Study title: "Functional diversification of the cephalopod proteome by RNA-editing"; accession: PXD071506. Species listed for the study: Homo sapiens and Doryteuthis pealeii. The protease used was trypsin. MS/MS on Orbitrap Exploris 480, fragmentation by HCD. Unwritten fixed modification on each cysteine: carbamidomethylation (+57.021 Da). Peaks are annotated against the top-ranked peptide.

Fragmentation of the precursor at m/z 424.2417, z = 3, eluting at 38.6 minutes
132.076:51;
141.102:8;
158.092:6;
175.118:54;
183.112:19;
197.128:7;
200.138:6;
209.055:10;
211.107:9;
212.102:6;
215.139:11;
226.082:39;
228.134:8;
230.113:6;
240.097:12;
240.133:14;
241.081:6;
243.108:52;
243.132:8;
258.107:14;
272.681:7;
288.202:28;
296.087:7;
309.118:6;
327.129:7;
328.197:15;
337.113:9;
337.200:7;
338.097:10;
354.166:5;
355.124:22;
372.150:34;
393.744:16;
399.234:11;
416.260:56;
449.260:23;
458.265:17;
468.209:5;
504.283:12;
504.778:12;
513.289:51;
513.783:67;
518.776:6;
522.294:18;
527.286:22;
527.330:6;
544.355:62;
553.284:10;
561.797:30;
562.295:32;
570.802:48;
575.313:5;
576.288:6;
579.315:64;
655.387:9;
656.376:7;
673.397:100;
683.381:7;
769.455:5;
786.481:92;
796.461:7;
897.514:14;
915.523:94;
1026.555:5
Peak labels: [(158.092, "y1-NH3"), (175.118, "y1"), (200.138, "a2"), (211.107, "b2-NH3"), (215.139, "internal EI-CO"), (228.134, "b2"), (230.113, "internal QE-CO"), (240.097, "internal QE-H2O"), (243.108, "internal NQ"), (243.132, "internal EI"), (258.107, "internal QE"), (272.681, "y4++"), (288.202, "y2"), (328.197, "a3"), (337.200, "y5++"), (372.150, "internal NQE"), (393.744, "y6++"), (399.234, "y3-NH3"), (416.260, "y3"), (449.260, "y7-H2O++"), (458.265, "y7++"), (468.209, "b4-NH3"), (513.289, "y8-H2O++"), (513.783, "y8-NH3++"), (522.294, "y8++"), (527.330, "y4-NH3"), (544.355, "y4"), (570.802, "y9-NH3++"), (579.315, "y9++"), (655.387, "y5-H2O"), (656.376, "y5-NH3"), (673.397, "y5"), (769.455, "y6-NH3"), (786.481, "y6"), (897.514, "y7-H2O"), (915.523, "y7"), (1026.555, "y8-NH3")]
Possible peptides:
* INQEIEKQLR, 0.99
Monoisotopic mass: 1269.7041 Da
Precursor mass error: -0.7 ppm
Bonds covered: 9 of 9
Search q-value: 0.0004